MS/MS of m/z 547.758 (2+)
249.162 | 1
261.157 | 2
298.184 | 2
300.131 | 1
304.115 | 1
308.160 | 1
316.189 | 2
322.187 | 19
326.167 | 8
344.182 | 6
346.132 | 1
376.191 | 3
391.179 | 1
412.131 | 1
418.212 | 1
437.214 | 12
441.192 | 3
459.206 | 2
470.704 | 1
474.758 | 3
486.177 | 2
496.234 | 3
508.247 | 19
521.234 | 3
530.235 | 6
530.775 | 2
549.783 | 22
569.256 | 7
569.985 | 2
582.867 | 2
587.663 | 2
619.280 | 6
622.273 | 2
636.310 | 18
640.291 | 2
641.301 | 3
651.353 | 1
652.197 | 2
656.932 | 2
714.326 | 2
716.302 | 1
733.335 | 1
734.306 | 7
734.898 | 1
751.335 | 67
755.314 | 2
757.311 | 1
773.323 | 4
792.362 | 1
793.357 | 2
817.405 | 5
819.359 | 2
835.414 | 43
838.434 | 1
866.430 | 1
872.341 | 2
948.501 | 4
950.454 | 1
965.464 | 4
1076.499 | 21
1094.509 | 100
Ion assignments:
mz,ion
322.187,y2 +FR
437.214,y3 +D
508.247,y4 +A
636.310,y5 +Q
751.335,y6 +D
965.464,y7 +K[+86.0368]
344.182,b2 +EK[+86.0368]
459.206,b3 +D
773.323,b6 +QAD
619.280,y5-NH3
733.335,y6-H2O
734.306,y6-NH3
326.167,b2-H2O
441.192,b3-H2O
569.256,b4-H2O
640.291,b5-H2O
755.314,b6-H2O
316.189,a2
1094.509,precursor
Best hit: EK[+86.0368]DQADFR
How sure: 90%
Chemical formula: C46H71N13O18 | Share of listed intensity explained: 64% | Bond coverage: 6 of 7 | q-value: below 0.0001 | Observed mass: 1093.501 Da

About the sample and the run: Taxonomy: Mus musculus. Sample conditions: material: kidney. Proteins were proteolysed with trypsin. Recorded on timsTOF Pro. These are deconvoluted peaks, so an ion of higher charge, the precursor included, can appear at its 1+ m/z.